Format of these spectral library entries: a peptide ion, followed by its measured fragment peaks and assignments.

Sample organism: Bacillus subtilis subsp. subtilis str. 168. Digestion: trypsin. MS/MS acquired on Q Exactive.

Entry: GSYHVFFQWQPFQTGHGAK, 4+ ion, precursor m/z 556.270
101.071;191 immonium Q
104.053;320
110.072;232 immonium H
120.081;999 immonium F
129.066;168 int(GA)
129.102;105 y1-H2O
130.065;252
132.081;92
136.076;167 immonium Y
147.113;84 y1
159.092;924 immonium W
165.102;84
166.086;92
170.060;109
175.119;147
187.086;98
204.114;135
211.136;97
217.134;330 int(PF-CO)
240.098;155
244.093;67
245.129;130 int(PF)
246.090;61
258.108;69
263.103;66
275.171;107 y3
276.135;108 int(FQ)
298.119;268
315.140;79
332.167;72
405.210;262
424.193;71 int(QTGH)
445.184;130 b4
462.736;78 y9-H2O^2
469.253;118 y5
516.262;90
518.295;324
526.768;78 y10-H2O^2
544.252;237 b5
562.301;112
570.300;224 y6
645.336;240
647.338;203
663.347;455
680.347;63 y7-H2O
681.338;105 y7-NH3
691.319;268 b6
698.366;148
738.399;164
744.355;125
748.439;129
761.382;560
776.432;537
810.396;217
835.459;822
838.398;115
839.385;64
845.429;287 y8
875.393;103
892.422;226
907.470;148
942.481;816 y9
966.443;219 b8
1053.517;188 y10-NH3
Reliability: 99%

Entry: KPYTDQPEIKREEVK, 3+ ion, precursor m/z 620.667
129.103;495 y1-H2O
130.087;188 y1-NH3
136.076;32 immonium Y
140.778;26
147.113;225 y1
183.113;32
196.453;29
201.124;153
211.108;28
212.520;76
226.155;36 b2
227.102;28
229.119;49
233.128;117
246.182;180 y2
260.197;141
261.123;51
265.117;39
321.160;46
362.174;26 int(PYT)
477.199;34 int(PYTD)
481.250;29
481.747;39
490.754;51
504.274;31 y4
506.296;52
547.294;47
555.823;54
564.321;35 y9^2
572.295;29
591.345;151
591.853;182
602.837;35
611.340;138
614.667;60 precursor-H2O^3
614.993;132 precursor-NH3^3
660.371;31 y5
733.341;32 b6
793.909;59
802.399;36
807.909;32 b13^2
808.910;40 y13-H2O^2
818.932;34
833.134;33
866.456;310 y14^2
1011.570;127
1127.630;148 y9
1239.690;999
1471.781;97 y12
1634.834;257 y13
1713.861;162 b14
1731.897;143 y14
1732.885;376
1843.955;147
1859.991;356 precursor
Reliability: 99%